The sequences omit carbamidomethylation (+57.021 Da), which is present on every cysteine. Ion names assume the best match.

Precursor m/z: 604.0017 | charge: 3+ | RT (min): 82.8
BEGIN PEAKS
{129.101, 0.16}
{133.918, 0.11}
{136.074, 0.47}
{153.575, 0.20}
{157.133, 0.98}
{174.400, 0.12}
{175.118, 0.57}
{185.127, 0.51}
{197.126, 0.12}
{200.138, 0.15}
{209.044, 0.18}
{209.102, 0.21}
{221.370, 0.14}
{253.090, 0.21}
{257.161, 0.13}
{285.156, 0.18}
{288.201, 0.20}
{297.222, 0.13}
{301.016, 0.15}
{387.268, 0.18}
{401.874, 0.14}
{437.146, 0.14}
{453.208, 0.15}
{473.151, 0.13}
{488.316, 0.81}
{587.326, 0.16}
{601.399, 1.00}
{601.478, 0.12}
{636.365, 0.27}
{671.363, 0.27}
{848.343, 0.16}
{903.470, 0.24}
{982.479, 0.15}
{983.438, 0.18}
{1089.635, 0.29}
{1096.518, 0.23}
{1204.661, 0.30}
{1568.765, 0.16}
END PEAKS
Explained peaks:
m/z 175.118: y1
m/z 288.201: y2
m/z 387.268: y3
m/z 488.316: y4
m/z 601.399: y5
m/z 1089.635: y9
m/z 1204.661: y10
m/z 671.363: y11 2+
m/z 185.127: b2
m/z 1096.518: b11
m/z 157.133: a2
m/z 209.102: int. AH
m/z 253.090: int. HD
m/z 285.156: int. AGGV
Call: LAGGVAHDFNNLLTVIR
Estimated confidence: 0.99
Formula: C81H132N24O23
Precursor mass error: -3.6 ppm
Explained intensity: 59%
Bond coverage: 10 of 16
Protein: histidine kinase (NITMOv2_4074, A0A0K2GHM6)
Protein's organism: Nitrospira moscoviensis
Stretches of unproven order: L1-A2, G3-A6, F9-N11

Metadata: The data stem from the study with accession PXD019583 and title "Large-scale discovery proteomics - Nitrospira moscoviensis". Source species: Nitrospira moscoviensis. Experimental condition: run type: fraction series; strain: M-1; genome: NZ_CP011801.1; material: cells; medium: NOB mineral salts medium with nitrite; setting: membrane bioreactor, steady state; extract: soluble protein fraction, high pH reversed-phase fractionated; fraction: high pH fraction 7. Proteolysis: trypsin. The peptides were measured on Q Exactive.